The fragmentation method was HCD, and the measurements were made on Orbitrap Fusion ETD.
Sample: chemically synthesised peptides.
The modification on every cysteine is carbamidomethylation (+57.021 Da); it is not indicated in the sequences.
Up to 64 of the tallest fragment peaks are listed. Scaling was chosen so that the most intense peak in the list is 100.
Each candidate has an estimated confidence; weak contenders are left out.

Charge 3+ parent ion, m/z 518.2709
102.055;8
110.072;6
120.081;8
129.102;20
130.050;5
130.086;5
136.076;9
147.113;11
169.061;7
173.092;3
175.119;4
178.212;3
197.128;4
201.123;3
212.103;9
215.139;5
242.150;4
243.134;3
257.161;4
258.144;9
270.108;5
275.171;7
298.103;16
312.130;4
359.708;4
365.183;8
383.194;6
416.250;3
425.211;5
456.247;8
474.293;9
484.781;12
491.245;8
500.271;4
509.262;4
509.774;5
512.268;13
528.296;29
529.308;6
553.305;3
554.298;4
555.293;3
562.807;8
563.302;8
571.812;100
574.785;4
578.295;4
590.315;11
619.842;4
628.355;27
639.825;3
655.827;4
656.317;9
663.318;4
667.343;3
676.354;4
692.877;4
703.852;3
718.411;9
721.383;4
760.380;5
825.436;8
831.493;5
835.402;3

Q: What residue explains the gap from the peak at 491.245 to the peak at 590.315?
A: The step is 99.070; valine (V) has residue mass 99.068 and matches it.

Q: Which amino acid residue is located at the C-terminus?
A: Residue: lysine (K).

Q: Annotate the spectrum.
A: 147.11 (y1+ +K); 275.17 (y2+ +Q); 491.25 (y4+ +SE); 590.32 (y5+ +V); 718.41 (y6+ +K); 359.71 (y6++); 831.49 (y7+ +I); 416.25 (y7++); 484.78 (y8++ +H); 528.30 (y9++ +S); 571.81 (y10++ +S); 628.36 (y11++ +L); 692.88 (y12++ +E); 721.38 (y13++ +G); 169.06 (b2+ +[Gln->pyro-Glu]-QG); 298.10 (b3+ +E); 835.40 (b8+); 639.83 (b12++); 703.85 (b13++ +Q); 129.10 (y1-H2O+); 130.09 (y1-NH3+); 257.16 (y2-H2O+); 258.14 (y2-NH3+); 562.81 (y10-H2O++); 563.30 (y10-NH3++); 619.84 (y11-NH3++); 270.11 (a3+); 512.27 (precursor-H2O+++); 201.12 (LS internal); 215.14 (EL-CO internal); 243.13 (EL internal); 312.13 (SSH internal); 425.21 (LSSH internal); 102.06 (imm(E)); 110.07 (imm(H))

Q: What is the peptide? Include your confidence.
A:
1) [Gln->pyro-Glu]-QGELSSHIKVSEQK	99%

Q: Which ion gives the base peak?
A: Ion: y10++. m/z: 571.812. Corresponds to the last 10 residues (SSHIKVSEQK), charge 2+.

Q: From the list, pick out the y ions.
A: y1, y2, y4, y5, y6, y7, y8, y9, y10, y11, y12 and y13.